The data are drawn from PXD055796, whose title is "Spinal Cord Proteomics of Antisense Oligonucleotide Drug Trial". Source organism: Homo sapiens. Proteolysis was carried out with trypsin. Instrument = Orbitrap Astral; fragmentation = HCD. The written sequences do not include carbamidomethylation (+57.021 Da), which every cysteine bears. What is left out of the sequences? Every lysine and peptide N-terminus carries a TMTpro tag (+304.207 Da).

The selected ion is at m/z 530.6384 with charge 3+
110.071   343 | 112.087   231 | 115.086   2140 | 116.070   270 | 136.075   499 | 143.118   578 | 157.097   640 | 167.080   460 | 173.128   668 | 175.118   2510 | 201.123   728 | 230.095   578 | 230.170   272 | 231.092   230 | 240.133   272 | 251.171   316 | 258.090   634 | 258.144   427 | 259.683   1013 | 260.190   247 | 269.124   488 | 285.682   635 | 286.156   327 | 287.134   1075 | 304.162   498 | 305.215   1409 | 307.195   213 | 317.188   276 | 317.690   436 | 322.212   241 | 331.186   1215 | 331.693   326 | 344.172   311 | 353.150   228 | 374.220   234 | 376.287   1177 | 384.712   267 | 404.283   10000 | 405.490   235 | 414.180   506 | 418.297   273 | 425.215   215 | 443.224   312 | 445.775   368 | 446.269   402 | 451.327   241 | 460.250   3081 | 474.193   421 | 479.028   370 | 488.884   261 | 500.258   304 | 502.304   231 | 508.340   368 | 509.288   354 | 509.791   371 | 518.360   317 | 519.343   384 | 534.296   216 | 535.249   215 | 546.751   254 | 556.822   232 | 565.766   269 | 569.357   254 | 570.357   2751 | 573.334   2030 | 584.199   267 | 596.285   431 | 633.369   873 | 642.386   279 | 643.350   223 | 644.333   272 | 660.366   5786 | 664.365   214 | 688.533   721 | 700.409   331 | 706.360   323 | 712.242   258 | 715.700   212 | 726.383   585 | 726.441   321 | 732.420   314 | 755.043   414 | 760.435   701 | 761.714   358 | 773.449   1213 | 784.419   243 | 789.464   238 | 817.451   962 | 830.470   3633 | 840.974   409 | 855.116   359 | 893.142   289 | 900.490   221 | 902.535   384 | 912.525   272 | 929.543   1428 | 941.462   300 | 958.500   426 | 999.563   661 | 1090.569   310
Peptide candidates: {"VPCVGLSIGVER": 0.99}
Modified residues: only the fixed ones
Theoretical neutral mass: 1588.8932 Da
Precursor error: +0.1 ppm
Bonds covered: 9 of 11
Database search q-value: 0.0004
Peaks accounted for: 112.09 immonium R-NH3, 157.10 VG internal, 173.13 LS-CO internal, 175.12 y1, 201.12 LS internal, 230.10 PC-CO internal, 240.13 GLS-H2O internal, 258.09 PC internal, 258.14 GLS internal, 287.13 y2-NH3, 304.16 y2, 305.22 cleaved tag, 376.29 a1, 404.28 b1, 414.18 PCVG internal, 443.22 y4-NH3, 460.25 y4, 573.33 y5, 633.37 a3, 643.35 b3-H2O, 660.37 y6, 760.44 b4, 773.45 y7, 789.46 a5, 817.45 b5, 830.47 y8, 912.53 b6-H2O, 929.54 y9, 999.56 b7-H2O